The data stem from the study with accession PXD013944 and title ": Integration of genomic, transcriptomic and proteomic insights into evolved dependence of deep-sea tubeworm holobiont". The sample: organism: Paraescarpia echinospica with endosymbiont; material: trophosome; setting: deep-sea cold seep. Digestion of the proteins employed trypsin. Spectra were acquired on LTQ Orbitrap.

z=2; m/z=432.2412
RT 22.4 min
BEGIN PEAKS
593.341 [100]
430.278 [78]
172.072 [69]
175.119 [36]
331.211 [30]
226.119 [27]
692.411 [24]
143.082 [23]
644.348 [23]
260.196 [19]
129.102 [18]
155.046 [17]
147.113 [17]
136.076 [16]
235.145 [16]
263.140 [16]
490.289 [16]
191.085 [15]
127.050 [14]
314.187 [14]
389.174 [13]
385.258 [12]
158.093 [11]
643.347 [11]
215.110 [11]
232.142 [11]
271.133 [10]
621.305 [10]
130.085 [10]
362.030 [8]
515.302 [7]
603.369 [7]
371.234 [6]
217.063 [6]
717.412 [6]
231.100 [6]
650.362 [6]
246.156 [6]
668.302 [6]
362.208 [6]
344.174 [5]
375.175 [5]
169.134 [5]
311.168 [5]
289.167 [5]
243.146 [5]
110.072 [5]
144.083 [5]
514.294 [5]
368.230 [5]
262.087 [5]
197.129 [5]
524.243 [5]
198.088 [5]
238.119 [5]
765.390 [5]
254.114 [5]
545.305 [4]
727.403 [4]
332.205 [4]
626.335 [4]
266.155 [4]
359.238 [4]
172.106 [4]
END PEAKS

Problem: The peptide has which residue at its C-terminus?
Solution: Arginine, R.

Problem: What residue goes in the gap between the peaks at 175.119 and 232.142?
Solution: The gap is 57.023, which matches glycine (G), residue mass 57.021.

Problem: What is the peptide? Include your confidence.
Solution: GNVYVVGR - 99%

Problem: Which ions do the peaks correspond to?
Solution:
175.12 y1+ +R
232.14 y2+ +G
331.21 y3+ +V
430.28 y4+ +V
593.34 y5+ +Y
692.41 y6+ +V
172.07 b2+ +GN
158.09 y1-NH3+
314.19 y3-NH3+
155.05 b2-NH3+
254.11 b3-NH3+
243.15 a3+
235.15 internal VY-CO
263.14 internal VY
362.21 internal VYV
136.08 immonium Y